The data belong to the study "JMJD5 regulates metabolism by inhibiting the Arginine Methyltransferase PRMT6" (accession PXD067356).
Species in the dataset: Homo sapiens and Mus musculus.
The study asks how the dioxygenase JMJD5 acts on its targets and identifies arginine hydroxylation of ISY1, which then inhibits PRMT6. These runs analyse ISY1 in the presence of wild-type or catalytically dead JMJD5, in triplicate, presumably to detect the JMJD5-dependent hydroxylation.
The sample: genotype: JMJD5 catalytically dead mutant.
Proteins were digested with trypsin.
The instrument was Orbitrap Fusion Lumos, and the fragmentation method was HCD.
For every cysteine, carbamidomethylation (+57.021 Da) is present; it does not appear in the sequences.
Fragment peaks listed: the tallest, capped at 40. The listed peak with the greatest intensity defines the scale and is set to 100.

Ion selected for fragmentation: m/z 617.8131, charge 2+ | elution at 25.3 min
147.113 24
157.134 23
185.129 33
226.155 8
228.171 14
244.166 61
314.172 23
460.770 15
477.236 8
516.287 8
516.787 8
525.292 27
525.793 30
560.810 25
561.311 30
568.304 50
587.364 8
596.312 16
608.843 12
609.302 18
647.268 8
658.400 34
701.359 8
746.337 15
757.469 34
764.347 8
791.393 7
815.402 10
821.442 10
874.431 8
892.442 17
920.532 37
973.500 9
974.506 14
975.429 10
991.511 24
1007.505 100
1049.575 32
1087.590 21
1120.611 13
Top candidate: [+43.0058]-ASRETINCLK [25%]
Measured neutral mass: 1233.612 Da
Ion assignments: y1+ = 147.11; p-NH3++ = 609.30; b6+ = 701.36; b7+ = 815.40; b8+ = 975.43